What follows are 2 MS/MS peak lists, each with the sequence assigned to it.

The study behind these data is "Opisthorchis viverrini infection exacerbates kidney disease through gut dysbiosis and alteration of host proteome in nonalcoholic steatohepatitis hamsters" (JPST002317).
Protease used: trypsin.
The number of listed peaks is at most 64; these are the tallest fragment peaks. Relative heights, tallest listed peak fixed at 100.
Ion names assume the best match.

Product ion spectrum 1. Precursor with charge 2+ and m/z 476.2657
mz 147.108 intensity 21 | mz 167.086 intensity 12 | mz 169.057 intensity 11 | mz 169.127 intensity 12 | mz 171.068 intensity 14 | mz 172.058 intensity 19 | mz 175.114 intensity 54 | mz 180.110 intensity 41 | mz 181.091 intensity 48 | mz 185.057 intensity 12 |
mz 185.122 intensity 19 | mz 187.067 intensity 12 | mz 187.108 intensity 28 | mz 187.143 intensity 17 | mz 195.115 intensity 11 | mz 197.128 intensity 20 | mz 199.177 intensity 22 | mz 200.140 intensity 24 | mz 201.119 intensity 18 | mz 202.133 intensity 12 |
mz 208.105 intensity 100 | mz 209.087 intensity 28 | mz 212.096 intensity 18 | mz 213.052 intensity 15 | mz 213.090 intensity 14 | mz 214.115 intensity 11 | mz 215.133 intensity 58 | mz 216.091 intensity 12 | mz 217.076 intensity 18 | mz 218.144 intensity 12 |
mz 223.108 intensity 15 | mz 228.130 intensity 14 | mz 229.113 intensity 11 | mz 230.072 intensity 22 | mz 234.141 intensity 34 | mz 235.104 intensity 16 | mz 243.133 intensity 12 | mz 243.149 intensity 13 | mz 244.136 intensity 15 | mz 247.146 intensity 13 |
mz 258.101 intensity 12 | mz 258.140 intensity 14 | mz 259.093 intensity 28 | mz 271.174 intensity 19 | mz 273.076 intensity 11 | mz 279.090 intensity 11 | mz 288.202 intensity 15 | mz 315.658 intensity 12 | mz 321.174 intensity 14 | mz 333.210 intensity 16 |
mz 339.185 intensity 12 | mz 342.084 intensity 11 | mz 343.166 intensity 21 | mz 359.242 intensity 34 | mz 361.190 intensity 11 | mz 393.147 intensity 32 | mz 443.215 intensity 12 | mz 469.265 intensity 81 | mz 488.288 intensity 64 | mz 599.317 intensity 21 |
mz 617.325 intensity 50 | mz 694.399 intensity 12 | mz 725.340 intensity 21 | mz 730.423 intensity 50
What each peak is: 147.108 -> y1, 234.141 -> y2, 333.210 -> y3, 725.340 -> y6, 199.177 -> a2
Top hit: LINDYVSK (probable)
Mass error: +10.0 ppm

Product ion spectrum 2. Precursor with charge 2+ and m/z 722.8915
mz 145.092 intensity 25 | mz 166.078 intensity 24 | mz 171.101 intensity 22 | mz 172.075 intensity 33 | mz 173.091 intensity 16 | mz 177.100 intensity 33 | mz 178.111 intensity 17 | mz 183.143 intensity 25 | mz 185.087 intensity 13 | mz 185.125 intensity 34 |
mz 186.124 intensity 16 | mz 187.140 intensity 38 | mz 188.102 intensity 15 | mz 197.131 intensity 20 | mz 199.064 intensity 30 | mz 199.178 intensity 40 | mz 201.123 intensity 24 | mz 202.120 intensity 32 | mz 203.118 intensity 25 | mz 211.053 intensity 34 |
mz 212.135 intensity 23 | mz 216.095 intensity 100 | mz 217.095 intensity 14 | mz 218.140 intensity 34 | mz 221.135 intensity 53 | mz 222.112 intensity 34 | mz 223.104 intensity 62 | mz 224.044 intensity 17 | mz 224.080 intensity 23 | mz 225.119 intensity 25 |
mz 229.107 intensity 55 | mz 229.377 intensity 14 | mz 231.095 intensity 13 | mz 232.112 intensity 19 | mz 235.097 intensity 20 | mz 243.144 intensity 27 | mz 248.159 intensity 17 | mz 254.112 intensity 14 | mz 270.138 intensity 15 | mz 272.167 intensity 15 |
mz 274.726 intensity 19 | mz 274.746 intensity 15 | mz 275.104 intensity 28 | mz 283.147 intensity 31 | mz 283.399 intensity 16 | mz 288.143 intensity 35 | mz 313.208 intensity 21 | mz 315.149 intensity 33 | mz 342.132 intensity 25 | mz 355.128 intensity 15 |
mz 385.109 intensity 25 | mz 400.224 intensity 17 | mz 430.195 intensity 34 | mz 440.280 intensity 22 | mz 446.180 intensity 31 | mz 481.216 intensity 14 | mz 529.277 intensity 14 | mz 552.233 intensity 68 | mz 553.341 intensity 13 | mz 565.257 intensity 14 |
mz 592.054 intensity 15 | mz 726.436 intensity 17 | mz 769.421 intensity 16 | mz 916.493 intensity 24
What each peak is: 272.167 -> y2, 553.341 -> y5, 769.421 -> y7, 916.493 -> y8, 216.095 -> b2, 430.195 -> b4, 529.277 -> b5, 199.064 -> b2-NH3, 188.102 -> a2, 217.095 -> b2 M+1
Top hit: TNVDVFSELPAPR (secure)
Mass error: +22.6 ppm